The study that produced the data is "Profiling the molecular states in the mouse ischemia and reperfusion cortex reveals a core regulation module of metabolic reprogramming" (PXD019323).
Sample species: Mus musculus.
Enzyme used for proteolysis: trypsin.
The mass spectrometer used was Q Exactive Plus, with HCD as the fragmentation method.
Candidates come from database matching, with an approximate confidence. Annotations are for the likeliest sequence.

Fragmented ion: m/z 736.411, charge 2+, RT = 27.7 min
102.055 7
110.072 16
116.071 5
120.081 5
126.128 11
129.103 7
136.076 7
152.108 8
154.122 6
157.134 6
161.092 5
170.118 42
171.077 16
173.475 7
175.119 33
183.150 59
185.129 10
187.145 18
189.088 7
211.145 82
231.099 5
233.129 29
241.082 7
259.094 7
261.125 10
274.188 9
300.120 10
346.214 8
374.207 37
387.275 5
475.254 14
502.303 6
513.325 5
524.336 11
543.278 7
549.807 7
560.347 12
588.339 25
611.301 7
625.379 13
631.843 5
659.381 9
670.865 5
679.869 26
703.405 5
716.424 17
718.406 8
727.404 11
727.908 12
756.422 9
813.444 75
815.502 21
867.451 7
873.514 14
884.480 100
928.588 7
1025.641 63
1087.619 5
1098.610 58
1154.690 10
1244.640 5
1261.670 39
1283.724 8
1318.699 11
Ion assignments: 175.119 y1 | 502.303 y4 | 716.424 y5 | 815.502 y6 | 928.588 y7 | 1025.641 y8 | 513.325 y8++ | 1154.690 y9 | 1283.724 y10 | 189.088 b2 | 171.077 b2-H2O | 300.120 b3-H2O | 161.092 a2 | 727.404 precursor-H2O++ | 102.055 E immonium | 727.908 precursor-H2O++ isotope
Putative peptide: STEEPIVK[hydroxyisobutyryl]VVER - 0.85
Formula: C64H110N16O23; Explained intensity: 21%; Backbone bonds with an ion: 8 of 11; Observed mass: 1470.807 Da; Order not fixed by the main ion series: S1-T2, V9-E11